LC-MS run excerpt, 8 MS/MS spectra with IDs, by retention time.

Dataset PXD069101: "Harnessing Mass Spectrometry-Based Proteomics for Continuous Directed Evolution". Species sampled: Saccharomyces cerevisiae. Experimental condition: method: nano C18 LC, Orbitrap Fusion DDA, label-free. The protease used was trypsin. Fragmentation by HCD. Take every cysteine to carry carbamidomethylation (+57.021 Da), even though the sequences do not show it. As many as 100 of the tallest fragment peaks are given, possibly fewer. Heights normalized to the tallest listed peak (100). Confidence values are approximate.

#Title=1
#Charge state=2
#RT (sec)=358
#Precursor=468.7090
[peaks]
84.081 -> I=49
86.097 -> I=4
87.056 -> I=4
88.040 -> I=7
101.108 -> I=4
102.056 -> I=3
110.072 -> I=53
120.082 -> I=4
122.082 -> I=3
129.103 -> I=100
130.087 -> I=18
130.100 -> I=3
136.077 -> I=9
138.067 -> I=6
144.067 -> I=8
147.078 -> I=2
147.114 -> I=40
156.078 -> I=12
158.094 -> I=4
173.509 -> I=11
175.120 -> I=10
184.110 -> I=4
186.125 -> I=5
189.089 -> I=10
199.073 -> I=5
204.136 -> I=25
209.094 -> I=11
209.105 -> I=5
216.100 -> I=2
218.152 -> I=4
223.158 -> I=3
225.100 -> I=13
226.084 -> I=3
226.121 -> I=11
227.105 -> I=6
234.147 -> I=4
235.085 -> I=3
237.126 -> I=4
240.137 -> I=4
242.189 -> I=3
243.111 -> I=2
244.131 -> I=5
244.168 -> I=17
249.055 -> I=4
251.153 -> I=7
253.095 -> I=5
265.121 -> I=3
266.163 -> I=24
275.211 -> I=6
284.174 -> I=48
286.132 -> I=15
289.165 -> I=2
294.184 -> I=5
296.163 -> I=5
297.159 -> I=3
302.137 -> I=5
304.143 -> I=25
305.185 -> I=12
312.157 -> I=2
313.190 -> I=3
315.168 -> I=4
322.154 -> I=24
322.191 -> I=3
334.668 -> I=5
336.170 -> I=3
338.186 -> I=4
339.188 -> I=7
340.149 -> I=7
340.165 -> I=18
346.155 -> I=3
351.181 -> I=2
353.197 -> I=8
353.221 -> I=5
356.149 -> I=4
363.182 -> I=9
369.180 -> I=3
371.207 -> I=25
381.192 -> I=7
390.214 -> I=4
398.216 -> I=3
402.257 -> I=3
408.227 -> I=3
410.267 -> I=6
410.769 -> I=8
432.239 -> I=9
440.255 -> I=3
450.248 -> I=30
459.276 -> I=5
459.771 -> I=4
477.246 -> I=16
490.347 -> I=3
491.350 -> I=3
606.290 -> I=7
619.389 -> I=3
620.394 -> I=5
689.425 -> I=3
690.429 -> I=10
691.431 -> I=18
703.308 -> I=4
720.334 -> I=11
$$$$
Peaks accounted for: {"175.120": "y1", "289.165": "y2", "390.214": "y3", "477.246": "y4", "606.290": "y5", "720.334": "y6", "158.094": "y1-NH3", "703.308": "y6-NH3", "199.073": "b2-H2O", "88.040": "a1", "189.089": "a2", "87.056": "immonium N", "102.056": "immonium E"}
Peptide candidates:
1. DTNESTNR 90%
Calculated mass: 935.3945 Da
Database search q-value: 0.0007
Protein's organism: Saccharomyces cerevisiae
Residues whose order the peaks leave open: D1-T2

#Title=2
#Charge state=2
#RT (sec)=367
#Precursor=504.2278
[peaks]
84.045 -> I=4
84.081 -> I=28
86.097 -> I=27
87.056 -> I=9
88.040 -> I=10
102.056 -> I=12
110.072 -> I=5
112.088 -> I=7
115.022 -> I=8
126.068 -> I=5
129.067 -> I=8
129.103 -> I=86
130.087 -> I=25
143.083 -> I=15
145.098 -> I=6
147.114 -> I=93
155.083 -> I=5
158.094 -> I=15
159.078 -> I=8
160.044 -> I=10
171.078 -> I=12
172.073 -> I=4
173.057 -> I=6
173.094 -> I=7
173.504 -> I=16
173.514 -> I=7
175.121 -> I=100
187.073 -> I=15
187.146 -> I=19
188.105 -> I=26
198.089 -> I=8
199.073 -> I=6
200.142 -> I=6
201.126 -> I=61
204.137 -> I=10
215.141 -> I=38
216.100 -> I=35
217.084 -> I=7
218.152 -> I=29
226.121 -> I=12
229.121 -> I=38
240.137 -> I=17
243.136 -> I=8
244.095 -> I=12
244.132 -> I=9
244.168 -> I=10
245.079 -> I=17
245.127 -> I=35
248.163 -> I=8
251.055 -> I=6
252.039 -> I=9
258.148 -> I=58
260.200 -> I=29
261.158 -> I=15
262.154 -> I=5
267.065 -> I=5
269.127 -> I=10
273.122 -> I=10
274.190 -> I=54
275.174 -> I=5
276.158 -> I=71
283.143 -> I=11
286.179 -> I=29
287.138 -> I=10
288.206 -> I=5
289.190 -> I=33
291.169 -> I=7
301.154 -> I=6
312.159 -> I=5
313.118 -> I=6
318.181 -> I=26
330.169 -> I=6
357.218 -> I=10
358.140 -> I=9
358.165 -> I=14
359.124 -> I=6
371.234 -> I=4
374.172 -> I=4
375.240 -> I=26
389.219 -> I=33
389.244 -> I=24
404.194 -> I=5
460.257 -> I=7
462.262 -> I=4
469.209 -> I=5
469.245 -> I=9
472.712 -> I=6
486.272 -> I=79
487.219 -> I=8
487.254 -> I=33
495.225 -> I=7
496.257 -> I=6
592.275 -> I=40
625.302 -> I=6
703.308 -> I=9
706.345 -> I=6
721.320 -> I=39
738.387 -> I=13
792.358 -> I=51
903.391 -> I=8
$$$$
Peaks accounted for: {"175.121": "y1", "404.194": "y3", "592.275": "y5", "721.320": "y6", "792.358": "y7", "216.100": "b2", "287.138": "b3", "158.094": "y1-NH3", "273.122": "y2-NH3", "703.308": "y6-H2O", "198.089": "b2-H2O", "199.073": "b2-NH3", "269.127": "b3-H2O", "87.056": "a1", "188.105": "a2", "495.225": "p-H2O++", "84.045": "immonium E-H2O", "88.040": "immonium D", "102.056": "immonium E", "112.088": "immonium R-NH3"}
Peptide candidates:
1. NTAESTNDR 99%
Calculated mass: 1006.4316 Da
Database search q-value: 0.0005
Protein's organism: Saccharomyces cerevisiae
Residues whose order the peaks leave open: N1-T2, S5-T6, N7-D8

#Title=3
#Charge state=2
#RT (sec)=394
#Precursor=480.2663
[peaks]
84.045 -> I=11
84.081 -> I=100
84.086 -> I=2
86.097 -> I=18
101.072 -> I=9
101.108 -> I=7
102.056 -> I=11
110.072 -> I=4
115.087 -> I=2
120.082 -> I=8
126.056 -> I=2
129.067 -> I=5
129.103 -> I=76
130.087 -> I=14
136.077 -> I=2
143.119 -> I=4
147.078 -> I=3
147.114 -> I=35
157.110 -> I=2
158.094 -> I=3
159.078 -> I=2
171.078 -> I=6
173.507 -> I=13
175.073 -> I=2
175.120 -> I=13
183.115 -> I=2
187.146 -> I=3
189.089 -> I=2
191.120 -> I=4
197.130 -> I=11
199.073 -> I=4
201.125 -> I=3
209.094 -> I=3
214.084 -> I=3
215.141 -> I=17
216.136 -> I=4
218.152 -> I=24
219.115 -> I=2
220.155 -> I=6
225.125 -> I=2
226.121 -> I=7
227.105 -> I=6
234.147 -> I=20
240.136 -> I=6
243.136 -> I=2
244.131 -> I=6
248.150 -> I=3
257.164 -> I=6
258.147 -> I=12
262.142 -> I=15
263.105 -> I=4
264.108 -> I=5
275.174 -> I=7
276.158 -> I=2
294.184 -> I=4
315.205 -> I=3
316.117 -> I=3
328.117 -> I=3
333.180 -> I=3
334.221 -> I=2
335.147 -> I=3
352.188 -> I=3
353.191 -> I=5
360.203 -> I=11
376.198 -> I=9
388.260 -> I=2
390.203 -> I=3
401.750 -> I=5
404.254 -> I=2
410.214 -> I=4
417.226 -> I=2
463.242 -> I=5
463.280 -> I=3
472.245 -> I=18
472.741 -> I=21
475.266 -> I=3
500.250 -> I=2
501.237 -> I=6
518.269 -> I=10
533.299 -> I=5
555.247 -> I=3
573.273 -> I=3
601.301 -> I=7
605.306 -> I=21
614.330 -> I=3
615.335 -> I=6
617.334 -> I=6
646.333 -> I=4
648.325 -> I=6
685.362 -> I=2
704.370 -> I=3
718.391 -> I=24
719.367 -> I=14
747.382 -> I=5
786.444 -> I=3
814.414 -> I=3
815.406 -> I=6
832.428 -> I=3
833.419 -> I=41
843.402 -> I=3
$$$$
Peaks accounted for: {"147.114": "y1", "275.174": "y2", "388.260": "y3", "352.188": "y6++", "257.164": "b2", "501.237": "b4", "685.362": "b6", "129.103": "y1-H2O", "130.087": "y1-NH3", "258.147": "y2-NH3", "240.136": "b2-NH3", "555.247": "b5-NH3", "101.108": "a1", "84.045": "immonium E-H2O", "84.081": "immonium K-NH3", "86.097": "immonium L/I", "101.072": "immonium Q", "102.056": "immonium E"}
Peptide candidates:
1. KQDEALQK 90%
Calculated mass: 958.5084 Da
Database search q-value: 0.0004
Protein's organism: Saccharomyces cerevisiae
Residues whose order the peaks leave open: K1-Q2, D3-E4

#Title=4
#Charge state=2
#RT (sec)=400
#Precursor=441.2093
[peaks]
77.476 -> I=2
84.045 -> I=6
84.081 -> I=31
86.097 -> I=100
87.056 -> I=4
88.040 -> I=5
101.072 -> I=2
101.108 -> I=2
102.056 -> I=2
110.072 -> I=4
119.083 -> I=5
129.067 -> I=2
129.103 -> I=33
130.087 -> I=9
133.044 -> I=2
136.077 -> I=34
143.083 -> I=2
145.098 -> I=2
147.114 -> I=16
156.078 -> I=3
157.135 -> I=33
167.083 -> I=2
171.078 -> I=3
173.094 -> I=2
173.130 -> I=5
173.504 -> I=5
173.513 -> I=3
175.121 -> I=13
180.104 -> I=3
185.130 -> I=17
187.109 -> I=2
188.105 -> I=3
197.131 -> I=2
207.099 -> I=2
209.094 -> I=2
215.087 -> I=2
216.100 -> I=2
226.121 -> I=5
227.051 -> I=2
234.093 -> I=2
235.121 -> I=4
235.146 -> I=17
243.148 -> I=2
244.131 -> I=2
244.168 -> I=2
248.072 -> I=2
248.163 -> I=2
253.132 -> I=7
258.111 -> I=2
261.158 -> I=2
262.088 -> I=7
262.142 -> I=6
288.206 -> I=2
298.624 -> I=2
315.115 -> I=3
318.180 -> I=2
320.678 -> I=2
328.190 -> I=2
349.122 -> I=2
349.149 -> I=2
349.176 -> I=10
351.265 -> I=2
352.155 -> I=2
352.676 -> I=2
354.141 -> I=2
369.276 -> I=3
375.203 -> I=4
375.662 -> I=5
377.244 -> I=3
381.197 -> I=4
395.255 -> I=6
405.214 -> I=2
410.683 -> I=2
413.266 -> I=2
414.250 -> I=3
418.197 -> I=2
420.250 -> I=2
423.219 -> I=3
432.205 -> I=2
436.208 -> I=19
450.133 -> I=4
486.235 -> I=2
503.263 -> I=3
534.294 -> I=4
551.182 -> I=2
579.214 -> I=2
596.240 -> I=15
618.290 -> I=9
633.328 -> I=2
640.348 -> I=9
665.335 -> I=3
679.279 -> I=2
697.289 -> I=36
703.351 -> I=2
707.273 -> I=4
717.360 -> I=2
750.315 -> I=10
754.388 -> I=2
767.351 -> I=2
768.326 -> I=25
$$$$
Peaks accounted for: {"147.114": "y1", "262.142": "y2", "349.176": "y3", "436.208": "y4", "596.240": "y5", "298.624": "y5++", "697.289": "y6", "349.149": "y6++", "768.326": "y7", "185.130": "b2", "129.103": "y1-H2O", "130.087": "y1-NH3", "244.131": "y2-H2O", "418.197": "y4-H2O", "579.214": "y5-NH3", "679.279": "y6-H2O", "750.315": "y7-H2O", "375.662": "y7-H2O++", "157.135": "a2", "432.205": "p-H2O++", "145.098": "int AT-CO", "173.094": "int AT", "234.093": "int TC-CO", "248.072": "int CS", "262.088": "int TC", "349.122": "int TCS", "450.133": "int CSSD", "84.081": "immonium K-NH3", "86.097": "immonium L/I", "88.040": "immonium D", "101.108": "immonium K", "133.044": "immonium C(cam)"}
Peptide candidates:
1. LATCSSDK 99%
Calculated mass: 880.3960 Da
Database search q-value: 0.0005
Protein's organism: Saccharomyces cerevisiae
Residues whose order the peaks leave open: none

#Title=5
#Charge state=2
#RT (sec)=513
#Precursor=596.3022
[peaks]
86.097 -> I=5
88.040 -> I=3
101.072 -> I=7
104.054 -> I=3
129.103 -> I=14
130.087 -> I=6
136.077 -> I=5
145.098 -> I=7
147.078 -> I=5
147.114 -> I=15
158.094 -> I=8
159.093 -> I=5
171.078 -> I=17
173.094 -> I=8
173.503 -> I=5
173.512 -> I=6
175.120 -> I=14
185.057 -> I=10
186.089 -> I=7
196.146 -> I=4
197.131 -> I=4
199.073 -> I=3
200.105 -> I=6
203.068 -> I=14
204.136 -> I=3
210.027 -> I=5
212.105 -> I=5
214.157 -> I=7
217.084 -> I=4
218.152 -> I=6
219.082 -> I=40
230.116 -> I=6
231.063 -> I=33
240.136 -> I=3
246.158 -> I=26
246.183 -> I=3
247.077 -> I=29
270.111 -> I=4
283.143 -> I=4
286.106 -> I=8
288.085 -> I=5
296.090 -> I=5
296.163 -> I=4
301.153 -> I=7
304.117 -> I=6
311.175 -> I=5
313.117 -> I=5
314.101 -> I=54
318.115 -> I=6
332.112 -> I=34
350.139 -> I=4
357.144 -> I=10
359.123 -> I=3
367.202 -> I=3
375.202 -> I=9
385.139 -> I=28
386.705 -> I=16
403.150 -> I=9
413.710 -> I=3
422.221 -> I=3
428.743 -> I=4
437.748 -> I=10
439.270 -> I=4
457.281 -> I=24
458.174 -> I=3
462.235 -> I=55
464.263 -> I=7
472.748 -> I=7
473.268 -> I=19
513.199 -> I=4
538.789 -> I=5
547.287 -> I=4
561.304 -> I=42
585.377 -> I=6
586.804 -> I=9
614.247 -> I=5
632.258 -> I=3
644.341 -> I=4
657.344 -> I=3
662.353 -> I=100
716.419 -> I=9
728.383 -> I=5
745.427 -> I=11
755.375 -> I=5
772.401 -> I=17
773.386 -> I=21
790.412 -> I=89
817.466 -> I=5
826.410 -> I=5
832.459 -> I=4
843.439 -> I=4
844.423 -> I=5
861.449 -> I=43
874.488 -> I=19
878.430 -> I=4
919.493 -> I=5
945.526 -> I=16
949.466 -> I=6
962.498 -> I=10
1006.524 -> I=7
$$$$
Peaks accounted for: {"147.114": "y1", "218.152": "y2", "457.281": "y5", "585.377": "y6", "716.419": "y7", "817.466": "y8", "874.488": "y9", "437.748": "y9++", "945.526": "y10", "473.268": "y10++", "538.789": "y11++", "247.077": "b2", "318.115": "b3", "129.103": "y1-H2O", "130.087": "y1-NH3", "428.743": "y9-H2O++", "464.263": "y10-H2O++", "458.174": "b5-H2O", "88.040": "a1", "219.082": "a2", "104.054": "immonium M"}
Peptide candidates:
1. DMAGTMKPAAAK 99%
Calculated mass: 1190.5788 Da
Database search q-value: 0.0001
Residues whose order the peaks leave open: P8-A10
Probable second peptide in the scan: DDTAQTVSEAR, charge 2, m/z 596.78; its peaks: y1 175.120, b2 231.063, y2 246.158, b3 332.112, y3 375.202, b4 403.150, y4 462.235, y5 561.304, b6 632.258, y6 662.353, y7 790.412, y8 861.449, y9 962.498

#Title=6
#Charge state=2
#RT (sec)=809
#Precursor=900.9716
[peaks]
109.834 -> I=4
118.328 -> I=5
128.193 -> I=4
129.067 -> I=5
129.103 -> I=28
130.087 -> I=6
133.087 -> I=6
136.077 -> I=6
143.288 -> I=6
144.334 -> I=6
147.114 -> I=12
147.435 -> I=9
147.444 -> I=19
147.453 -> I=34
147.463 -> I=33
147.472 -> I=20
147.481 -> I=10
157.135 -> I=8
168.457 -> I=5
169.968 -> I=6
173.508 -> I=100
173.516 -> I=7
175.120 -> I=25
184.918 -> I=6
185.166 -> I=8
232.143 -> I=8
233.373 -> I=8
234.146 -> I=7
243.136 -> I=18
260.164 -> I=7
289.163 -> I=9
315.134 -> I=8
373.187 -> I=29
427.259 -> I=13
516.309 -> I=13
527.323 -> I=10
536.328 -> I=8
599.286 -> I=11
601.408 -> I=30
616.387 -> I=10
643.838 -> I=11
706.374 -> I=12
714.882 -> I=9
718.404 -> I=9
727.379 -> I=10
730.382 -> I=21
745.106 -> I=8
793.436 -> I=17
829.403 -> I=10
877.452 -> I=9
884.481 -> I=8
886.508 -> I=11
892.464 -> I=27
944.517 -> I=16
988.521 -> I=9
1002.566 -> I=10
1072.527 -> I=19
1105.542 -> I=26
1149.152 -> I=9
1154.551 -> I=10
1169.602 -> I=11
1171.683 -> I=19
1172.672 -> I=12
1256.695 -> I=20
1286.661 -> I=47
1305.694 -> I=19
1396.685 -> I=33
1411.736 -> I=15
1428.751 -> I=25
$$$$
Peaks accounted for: {"175.120": "y1", "232.143": "y2", "289.163": "y3", "988.521": "y10", "1428.751": "y14", "714.882": "y14++", "373.187": "b3", "599.286": "b5", "1411.736": "b13", "706.374": "b13++", "884.481": "y9-NH3", "1072.527": "y11-NH3", "892.464": "p-NH3++"}
Peptide candidates:
1. SERPELTSAQNVVTGGR 90%
Calculated mass: 1799.9126 Da
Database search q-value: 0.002
Protein's organism: Saccharomyces cerevisiae
Residues whose order the peaks leave open: S1-R3, P4-E5, L6-T7, S8-V13

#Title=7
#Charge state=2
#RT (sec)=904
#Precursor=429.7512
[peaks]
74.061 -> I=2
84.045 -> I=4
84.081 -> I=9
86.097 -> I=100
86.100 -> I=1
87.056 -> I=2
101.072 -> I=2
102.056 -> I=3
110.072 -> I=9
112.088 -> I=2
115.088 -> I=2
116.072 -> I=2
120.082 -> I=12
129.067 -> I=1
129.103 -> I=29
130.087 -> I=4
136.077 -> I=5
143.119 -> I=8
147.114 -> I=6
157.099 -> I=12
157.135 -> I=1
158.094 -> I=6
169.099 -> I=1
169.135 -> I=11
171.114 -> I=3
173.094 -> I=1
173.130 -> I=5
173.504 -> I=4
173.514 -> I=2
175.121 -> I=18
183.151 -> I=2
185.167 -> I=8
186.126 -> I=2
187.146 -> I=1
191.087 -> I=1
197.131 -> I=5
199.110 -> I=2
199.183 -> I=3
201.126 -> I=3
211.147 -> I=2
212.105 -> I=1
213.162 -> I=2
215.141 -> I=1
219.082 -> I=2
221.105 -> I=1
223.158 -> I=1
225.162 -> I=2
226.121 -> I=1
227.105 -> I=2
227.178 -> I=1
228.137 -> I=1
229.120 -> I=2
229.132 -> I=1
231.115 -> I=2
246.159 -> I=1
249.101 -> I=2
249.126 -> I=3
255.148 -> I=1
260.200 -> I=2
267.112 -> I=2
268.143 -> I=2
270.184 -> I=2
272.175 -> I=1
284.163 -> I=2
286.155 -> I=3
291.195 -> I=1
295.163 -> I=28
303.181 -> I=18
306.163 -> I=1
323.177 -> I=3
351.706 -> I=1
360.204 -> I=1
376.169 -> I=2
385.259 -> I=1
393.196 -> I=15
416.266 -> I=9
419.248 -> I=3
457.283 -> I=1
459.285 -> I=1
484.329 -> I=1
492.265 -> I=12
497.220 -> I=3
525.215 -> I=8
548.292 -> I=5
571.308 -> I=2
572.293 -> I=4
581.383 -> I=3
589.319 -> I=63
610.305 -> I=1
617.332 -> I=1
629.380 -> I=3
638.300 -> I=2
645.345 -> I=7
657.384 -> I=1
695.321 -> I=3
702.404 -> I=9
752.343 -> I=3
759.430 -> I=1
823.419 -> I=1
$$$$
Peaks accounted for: {"175.121": "y1", "306.163": "y2", "393.196": "y3", "492.265": "y4", "589.319": "y5", "295.163": "y5++", "702.404": "y6", "351.706": "y6++", "157.099": "b2", "270.184": "b3", "158.094": "y1-NH3", "376.169": "y3-NH3", "571.308": "y5-H2O", "572.293": "y5-NH3", "286.155": "y5-H2O++", "129.103": "a2", "169.135": "int PV-CO", "183.151": "int LP-CO", "185.167": "int VL-CO", "191.087": "int SM-CO", "197.131": "int PV", "211.147": "int LP", "213.162": "int VL", "219.082": "int SM", "284.163": "int PVS", "86.097": "immonium L/I", "112.088": "immonium R-NH3"}
Peptide candidates:
1. GVLPVSMR 99%
Calculated mass: 857.4793 Da
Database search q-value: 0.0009
Protein's organism: Saccharomyces cerevisiae
Residues whose order the peaks leave open: G1-V2

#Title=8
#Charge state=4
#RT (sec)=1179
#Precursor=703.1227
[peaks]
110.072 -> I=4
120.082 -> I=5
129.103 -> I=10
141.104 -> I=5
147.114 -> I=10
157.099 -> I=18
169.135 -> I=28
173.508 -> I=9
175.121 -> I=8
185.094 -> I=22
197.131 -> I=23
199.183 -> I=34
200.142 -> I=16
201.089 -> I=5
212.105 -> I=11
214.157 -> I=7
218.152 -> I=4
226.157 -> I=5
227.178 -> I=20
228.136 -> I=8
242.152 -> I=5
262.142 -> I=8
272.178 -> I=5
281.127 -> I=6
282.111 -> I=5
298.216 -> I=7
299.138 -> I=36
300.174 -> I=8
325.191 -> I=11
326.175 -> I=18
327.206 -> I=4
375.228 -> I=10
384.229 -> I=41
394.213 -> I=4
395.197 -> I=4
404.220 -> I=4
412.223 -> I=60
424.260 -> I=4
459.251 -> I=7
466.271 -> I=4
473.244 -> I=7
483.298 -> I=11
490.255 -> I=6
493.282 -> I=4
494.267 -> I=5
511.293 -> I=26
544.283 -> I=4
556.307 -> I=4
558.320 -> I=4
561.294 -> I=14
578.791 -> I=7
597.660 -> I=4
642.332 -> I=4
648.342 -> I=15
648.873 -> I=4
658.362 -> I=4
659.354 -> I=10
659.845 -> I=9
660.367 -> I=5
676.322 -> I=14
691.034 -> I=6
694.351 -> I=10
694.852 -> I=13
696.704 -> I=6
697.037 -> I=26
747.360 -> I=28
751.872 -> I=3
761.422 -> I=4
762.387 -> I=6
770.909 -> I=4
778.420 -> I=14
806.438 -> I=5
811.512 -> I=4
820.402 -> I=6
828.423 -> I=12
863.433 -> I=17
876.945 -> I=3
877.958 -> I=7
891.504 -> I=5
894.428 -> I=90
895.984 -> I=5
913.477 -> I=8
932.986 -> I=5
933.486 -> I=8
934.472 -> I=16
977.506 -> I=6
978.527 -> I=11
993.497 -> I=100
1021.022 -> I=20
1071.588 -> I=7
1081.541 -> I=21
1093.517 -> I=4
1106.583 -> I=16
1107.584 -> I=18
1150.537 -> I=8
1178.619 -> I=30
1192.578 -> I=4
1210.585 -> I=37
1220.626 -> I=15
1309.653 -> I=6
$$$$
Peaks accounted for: {"175.121": "y1", "660.367": "y5", "1071.588": "y9", "648.873": "y11++", "770.909": "y13++", "828.423": "y14++", "877.958": "y15++", "977.506": "y18++", "1021.022": "y19++", "300.174": "b2", "913.477": "b9", "200.142": "y3-NH3++", "1309.653": "b25-NH3++", "272.178": "a2"}
Peptide candidates:
1. LWEALGVSGAAVDDEPKPVTNEDIKR 90%
Calculated mass: 2808.4294 Da
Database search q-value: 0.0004
Protein's organism: Saccharomyces cerevisiae
Residues whose order the peaks leave open: L1-W2, E3-V7, D14-E15, P16-K17, P18-N21, E22-K25
Probable second peptide in the scan: SPNIVFADADLDK, charge 2, m/z 702.86; its peaks: y1 147.114, b2 185.094, y2 262.142, b3 299.138, y3 375.228, b4 412.223, y4 490.255, b5 511.293, y5 561.294, b6 658.362, y6 676.322, y7 747.360, y8 894.428, y9 993.497, y10 1106.583, y11 1220.626